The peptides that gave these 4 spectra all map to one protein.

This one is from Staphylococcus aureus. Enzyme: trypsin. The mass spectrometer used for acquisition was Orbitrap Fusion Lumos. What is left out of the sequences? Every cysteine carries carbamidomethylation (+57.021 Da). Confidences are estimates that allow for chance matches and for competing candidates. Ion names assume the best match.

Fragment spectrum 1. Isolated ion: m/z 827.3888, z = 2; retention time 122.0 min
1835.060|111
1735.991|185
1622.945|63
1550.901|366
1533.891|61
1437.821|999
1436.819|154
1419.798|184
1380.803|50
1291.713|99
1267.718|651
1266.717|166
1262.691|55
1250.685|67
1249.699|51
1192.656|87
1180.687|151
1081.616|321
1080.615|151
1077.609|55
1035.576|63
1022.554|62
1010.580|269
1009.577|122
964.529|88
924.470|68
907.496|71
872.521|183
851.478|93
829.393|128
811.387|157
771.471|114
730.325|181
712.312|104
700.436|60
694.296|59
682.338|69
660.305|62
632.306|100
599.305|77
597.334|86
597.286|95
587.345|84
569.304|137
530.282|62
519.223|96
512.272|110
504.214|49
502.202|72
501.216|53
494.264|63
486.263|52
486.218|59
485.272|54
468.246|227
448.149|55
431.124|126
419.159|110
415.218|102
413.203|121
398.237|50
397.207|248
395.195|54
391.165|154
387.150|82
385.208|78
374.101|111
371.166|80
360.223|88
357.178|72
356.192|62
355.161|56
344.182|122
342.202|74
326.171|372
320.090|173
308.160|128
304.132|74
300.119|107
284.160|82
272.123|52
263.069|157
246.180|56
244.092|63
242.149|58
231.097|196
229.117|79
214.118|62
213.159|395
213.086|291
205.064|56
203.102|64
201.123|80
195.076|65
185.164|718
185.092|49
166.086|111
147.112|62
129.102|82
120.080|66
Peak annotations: y1 +F = 166.086 | b2 +ET = 231.097 | b3 +I = 344.182 | b4 +A = 415.218 | b7 +AED = 730.325 | b8 +V = 829.393 | b2-18 = 213.086 | b3-18 = 326.171 | b4-18 = 397.207 | b5-18 = 468.246 | b6-18 = 597.286 | b7-18 = 712.312 | b8-18 = 811.387 | b9-18 = 924.470 | a2 = 203.102 | int AAE = 272.123 | int M[Oxidation]GV = 304.132 | int DM[Oxidation]G = 320.090 | int LQD = 357.178 | int IAAE = 385.208 | int AAED = 387.150 | int DM[Oxidation]GV = 419.159 | int QDM[Oxidation]G = 448.149 | int LQDM[Oxidation] = 504.214 | F immonium = 120.080
Putative peptide: ETIAAEDVLQDM[Oxidation]GVF
Reliability: 0.99
Competing matches: none close

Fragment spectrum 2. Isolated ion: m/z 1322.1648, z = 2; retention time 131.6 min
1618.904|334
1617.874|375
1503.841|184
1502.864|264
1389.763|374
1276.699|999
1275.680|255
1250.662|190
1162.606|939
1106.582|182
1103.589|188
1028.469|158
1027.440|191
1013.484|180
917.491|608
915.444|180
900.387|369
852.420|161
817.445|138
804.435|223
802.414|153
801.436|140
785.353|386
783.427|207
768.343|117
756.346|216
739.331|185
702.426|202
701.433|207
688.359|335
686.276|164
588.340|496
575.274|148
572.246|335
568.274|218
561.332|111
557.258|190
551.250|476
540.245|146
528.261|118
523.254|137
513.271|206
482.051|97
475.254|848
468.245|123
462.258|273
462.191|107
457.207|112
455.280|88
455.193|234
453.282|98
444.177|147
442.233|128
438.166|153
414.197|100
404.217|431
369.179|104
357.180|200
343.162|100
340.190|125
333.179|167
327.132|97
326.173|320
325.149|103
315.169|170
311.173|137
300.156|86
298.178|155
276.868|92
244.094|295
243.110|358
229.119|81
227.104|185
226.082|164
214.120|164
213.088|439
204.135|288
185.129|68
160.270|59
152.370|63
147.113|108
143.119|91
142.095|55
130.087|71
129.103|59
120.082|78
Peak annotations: y1 +K = 147.113 | y2 +G = 204.135 | y3 +E = 333.179 | y4 +A = 404.217 | y5 +A = 475.254 | y6 +I = 588.340 | y7 +I = 701.433 | y9 +TD = 917.491 | y12 +GST = 1162.606 | y13 +I = 1275.680 | b3 +AGN = 243.110 | b5 +PD = 455.193 | b6 +I = 568.274 | y1-18 = 129.103 | y1-17 = 130.087 | y3-18 = 315.169 | b3-17 = 226.082 | b5-17 = 438.166 | b6-17 = 551.250 | int PDI = 326.173 | int NPD = 327.132 | int NVDI = 442.233 | int DNVD = 444.177
Putative peptide: AGNPDIMDNVDIIIGSTTDIIAAEGK
Reliability: 0.99
Competing matches: none close

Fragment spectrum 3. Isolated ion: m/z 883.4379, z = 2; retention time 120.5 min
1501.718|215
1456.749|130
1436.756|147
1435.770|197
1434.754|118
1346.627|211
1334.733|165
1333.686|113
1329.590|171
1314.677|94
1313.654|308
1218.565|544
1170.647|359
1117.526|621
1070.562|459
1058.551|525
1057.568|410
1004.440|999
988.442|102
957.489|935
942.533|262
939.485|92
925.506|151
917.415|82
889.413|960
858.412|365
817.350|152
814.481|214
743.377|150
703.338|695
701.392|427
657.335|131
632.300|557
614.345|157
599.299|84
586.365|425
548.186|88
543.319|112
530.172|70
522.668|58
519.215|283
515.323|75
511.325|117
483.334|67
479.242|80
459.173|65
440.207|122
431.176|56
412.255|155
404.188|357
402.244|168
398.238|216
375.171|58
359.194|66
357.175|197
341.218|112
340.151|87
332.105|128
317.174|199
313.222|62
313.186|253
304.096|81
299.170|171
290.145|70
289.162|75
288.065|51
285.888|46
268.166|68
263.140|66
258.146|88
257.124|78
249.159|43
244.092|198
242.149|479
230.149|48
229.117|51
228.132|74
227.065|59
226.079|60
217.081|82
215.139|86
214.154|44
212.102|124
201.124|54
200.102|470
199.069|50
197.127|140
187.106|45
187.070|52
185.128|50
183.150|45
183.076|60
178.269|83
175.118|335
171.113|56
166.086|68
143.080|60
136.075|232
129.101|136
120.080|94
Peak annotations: y1 +F = 166.086 | b2 +KE = 258.146 | b3 +T = 359.194 | b5 +IA = 543.319 | b6 +A = 614.345 | b8 +ED = 858.412 | b9 +V = 957.489 | b9(2+) = 479.242 | b10 +L = 1070.562 | b12 +QD = 1313.654 | b12(2+) = 657.335 | b14 +MG = 1501.718 | b9-18 = 939.485 | a2 = 230.149 | F immonium = 120.080
Putative peptide: KETIAAEDVLQDMGVF
Reliability: 0.99
Competing matches: none close

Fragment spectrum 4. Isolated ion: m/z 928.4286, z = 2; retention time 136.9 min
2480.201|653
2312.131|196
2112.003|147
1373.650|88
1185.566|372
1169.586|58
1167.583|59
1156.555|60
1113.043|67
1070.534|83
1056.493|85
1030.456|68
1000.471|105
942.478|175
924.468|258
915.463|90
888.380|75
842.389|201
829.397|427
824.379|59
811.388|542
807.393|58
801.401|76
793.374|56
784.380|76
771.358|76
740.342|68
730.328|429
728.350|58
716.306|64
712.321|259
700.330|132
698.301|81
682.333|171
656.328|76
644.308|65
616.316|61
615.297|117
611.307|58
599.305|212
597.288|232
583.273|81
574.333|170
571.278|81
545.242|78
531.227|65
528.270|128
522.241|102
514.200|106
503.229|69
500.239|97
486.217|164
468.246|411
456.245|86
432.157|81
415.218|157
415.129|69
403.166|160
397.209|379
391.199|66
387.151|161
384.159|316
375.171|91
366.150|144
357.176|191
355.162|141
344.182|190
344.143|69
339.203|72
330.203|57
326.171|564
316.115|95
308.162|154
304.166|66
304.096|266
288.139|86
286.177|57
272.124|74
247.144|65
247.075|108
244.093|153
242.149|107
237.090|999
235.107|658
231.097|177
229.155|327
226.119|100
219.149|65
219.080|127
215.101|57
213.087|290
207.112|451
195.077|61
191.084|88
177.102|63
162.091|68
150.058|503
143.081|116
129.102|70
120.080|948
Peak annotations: y1 +M = 150.058 | y2 +S = 237.090 | y3 +F = 384.159 | b2 +ET = 231.097 | b3 +I = 344.182 | b4 +A = 415.218 | b6 +AE = 615.297 | b7 +D = 730.328 | b8 +V = 829.397 | b9 +L = 942.478 | b10 +Q = 1070.534 | b11 +D = 1185.566 | y2-18 = 219.080 | y3-18 = 366.150 | y5-18 = 522.241 | b2-18 = 213.087 | b3-18 = 326.171 | b4-18 = 397.209 | b5-18 = 468.246 | b6-18 = 597.288 | b7-18 = 712.321 | b8-18 = 811.388 | b9-18 = 924.468 | a8 = 801.401 | int AA = 143.081 | int FS-28 = 207.112 | int DV = 215.101 | int VF-28 = 219.149 | int FS = 235.107 | int LQ = 242.149 | int QD = 244.093 | int DM = 247.075 | int VF = 247.144 | int AAE = 272.124 | int TIA = 286.177 | int MGV = 288.139 | int DMG = 304.096 | int GVF = 304.166 | int AED = 316.115 | int EDV = 344.143 | int LQD = 357.176 | int AAED = 387.151 | int GVFS = 391.199 | int DMGV = 403.166 | int QDMG = 432.157 | int DVLQ = 456.245 | F immonium = 120.080
Putative peptide: ETIAAEDVLQDMGVFSM
Reliability: 0.99
Competing matches: none close

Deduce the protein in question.
Urease subunit alpha (ureC, P67403).

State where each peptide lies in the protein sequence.
AGNPDIMDNVDIIIGSTTDIIAAEGK (103-128), KETIAAEDVLQDMGVF (343-358), ETIAAEDVLQDMGVF (344-358), ETIAAEDVLQDMGVFSM (344-360).

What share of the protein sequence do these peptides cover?
44 of 571 amino acid residues (8%).